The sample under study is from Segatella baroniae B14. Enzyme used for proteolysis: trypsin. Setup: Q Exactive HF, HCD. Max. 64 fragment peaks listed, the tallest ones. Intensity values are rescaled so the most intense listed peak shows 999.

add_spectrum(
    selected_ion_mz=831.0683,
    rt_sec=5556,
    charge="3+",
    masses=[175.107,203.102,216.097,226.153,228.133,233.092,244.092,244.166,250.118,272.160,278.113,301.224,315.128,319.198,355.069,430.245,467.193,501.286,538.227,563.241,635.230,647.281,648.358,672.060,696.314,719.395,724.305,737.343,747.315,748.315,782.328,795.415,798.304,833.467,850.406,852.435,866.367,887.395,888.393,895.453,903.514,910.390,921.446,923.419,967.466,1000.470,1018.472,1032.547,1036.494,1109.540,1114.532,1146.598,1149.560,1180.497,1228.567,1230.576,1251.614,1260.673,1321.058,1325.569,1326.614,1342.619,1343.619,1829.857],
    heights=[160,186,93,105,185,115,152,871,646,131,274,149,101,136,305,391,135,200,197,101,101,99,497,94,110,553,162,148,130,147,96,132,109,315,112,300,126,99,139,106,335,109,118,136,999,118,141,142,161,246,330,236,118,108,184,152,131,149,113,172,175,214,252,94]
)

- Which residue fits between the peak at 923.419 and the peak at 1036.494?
  The two peaks differ by 113.075; this matches leucine or isoleucine (L/I), residue mass 113.084.

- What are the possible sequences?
  TTYGDNLTGLLNNFN(deam)GFFAWPK
Match probability: 99%
Runners-up: -

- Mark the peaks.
  y8 967.466, y2 244.166, y5 648.358, y3 430.245, y9 1114.532, y7 852.435, y11 M+1 1343.619, y11 1342.619, y4 501.286, b2 203.102, internal NL 228.133, y10 1228.567, y11-NH3 1325.569, b10 1036.494, a2 175.107, b7-NH3 748.315, b10-H2O 1018.472, b9 923.419, internal FN(deam)GF 467.193, y6 795.415, internal LTG 272.160, b11 1149.560, y2-H2O 226.153, b6-NH3 635.230

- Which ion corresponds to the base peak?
  m/z 967.466 is due to y8, that is, the last 8 residues (NGFFAWPK), charge 1+.